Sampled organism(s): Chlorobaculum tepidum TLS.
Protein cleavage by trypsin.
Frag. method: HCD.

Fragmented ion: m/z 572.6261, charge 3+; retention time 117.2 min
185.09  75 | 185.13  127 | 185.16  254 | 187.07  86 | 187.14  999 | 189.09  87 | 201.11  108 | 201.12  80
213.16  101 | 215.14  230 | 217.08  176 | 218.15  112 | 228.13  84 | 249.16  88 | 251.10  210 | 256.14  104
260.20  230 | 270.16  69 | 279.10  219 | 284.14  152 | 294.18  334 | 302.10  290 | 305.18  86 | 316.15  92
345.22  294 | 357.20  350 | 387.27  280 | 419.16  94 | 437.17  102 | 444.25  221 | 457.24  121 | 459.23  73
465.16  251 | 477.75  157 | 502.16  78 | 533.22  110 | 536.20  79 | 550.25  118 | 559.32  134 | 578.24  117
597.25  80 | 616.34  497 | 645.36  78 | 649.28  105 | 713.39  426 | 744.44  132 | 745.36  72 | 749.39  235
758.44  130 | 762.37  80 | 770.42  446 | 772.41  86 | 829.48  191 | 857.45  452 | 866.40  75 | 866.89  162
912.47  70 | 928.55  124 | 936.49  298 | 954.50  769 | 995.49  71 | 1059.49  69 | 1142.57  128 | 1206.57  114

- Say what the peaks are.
  y3 (387.27); y5 (559.32); y6 (616.34); y7 (713.39); y7²⁺ (357.20); y8 (770.42); y9 (857.45); y10 (954.50); y10²⁺ (477.75); b2 (185.13); b6 (649.28); b7 (762.37); y10-H2O (936.49); internal-N[Deamidated]GE (302.10); internal-N[Deamidated]GEY (465.16)

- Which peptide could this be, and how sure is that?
    ALN[Deamidated]GEYLPSGPGGDLVR: 0.95

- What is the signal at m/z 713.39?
  The identity of the m/z 713.39 peak is y7: the last 7 residues (PGGDLVR), charge 1+.

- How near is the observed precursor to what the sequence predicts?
  The mass error is +2.2 ppm, as the calculated m/z is 572.6248.

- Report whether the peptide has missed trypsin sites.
  None present.

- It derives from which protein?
  magnesium chelatase (CT1955, H2VFJ5), residues 876 to 892.